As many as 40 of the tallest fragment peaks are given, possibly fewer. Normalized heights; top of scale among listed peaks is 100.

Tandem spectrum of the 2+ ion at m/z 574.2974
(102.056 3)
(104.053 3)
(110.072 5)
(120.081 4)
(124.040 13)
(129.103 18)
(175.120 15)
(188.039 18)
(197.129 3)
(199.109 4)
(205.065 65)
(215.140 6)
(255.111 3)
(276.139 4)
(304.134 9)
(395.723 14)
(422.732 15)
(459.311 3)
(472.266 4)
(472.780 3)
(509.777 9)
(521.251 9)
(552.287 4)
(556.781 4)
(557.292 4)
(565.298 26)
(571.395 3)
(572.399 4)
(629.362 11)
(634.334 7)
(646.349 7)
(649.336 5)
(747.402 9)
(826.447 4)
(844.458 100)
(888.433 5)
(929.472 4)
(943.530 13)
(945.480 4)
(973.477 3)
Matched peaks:
175.120	y1
747.402	y7
844.458	y8
422.732	y8^2+
943.530	y9
472.266	y9^2+
205.065	b2
304.134	b3
973.477	b10
826.447	y8-H2O
276.139	a3
945.480	a10
197.129	internal VP
199.109	internal PT
102.056	imm. E
104.053	imm. M
Suggested sequence: GM[+15.9949]VPTTAIGER
Estimated probability: 0.99
Modifications: oxidation on M2
Chemical formula: C47H82N14O17S
Calculated monoisotopic mass: 1146.5703 Da
Precursor error: +8.7 ppm
Termini: one end was not made by the enzyme
Residues whose order the peaks leave open: G1-M2, T5-E10

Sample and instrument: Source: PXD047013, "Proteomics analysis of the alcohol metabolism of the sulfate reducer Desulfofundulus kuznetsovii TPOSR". The origin of the sample is Desulfofundulus sp. TPOSR. Sample conditions: strain: TPOSR (DSM 110707); genome: GCF_011393055.1; material: cells; treatment: methanol (20 mM) as electron donor; time: mid-exponential phase. Digest: trypsin. Run on Orbitrap Exploris 480, fragmented with HCD.